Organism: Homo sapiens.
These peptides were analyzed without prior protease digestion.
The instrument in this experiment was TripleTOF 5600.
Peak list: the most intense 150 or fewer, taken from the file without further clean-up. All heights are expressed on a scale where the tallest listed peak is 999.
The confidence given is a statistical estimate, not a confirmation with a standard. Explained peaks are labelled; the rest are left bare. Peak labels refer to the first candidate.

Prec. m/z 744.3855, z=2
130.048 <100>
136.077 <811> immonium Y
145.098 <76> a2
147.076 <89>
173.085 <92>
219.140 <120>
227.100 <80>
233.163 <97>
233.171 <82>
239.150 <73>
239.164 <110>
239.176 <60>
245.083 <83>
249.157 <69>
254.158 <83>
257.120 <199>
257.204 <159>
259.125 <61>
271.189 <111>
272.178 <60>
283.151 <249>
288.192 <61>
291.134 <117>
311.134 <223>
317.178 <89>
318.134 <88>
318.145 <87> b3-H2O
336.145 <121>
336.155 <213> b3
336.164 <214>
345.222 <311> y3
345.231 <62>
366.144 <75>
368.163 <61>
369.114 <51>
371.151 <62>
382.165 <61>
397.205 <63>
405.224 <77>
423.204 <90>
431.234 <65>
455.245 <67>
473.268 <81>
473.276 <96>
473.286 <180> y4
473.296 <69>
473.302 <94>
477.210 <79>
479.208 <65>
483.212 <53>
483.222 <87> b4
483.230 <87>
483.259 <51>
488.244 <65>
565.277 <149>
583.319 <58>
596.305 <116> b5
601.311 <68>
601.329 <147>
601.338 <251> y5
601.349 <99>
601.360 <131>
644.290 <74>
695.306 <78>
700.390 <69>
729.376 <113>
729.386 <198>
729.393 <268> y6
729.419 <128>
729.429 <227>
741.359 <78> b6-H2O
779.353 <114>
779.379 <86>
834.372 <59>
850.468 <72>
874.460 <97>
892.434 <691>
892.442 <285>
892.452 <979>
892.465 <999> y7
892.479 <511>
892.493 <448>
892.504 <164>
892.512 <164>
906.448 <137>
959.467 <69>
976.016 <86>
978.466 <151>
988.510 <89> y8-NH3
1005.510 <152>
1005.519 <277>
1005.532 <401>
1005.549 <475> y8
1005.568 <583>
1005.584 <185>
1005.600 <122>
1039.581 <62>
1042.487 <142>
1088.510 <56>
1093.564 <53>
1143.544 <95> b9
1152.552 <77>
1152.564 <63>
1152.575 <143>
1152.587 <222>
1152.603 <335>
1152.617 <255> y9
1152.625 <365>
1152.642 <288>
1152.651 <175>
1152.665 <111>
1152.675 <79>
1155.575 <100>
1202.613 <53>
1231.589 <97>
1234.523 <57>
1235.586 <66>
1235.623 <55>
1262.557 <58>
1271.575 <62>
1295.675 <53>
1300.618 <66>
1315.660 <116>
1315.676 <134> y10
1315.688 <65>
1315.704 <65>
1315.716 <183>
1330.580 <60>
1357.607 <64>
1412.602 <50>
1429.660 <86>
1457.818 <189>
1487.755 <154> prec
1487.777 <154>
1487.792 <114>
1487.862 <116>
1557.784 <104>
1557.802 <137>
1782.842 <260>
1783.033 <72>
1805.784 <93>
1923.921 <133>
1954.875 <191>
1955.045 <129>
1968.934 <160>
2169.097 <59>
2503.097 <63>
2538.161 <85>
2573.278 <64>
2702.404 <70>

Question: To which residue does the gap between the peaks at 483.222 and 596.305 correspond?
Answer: A difference of 113.083 is observed; it matches leucine or isoleucine (L/I), residue mass 113.084.

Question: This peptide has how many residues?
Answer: Residue count: 12.

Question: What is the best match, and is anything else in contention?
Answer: TAYFLYQQQGRL 0.99

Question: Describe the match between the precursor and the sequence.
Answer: Error -0.3 ppm vs. calculated m/z 744.3857.

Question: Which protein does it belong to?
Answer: HLA class II histocompatibility antigen gamma chain (CD74, P04233), residues 67 to 78.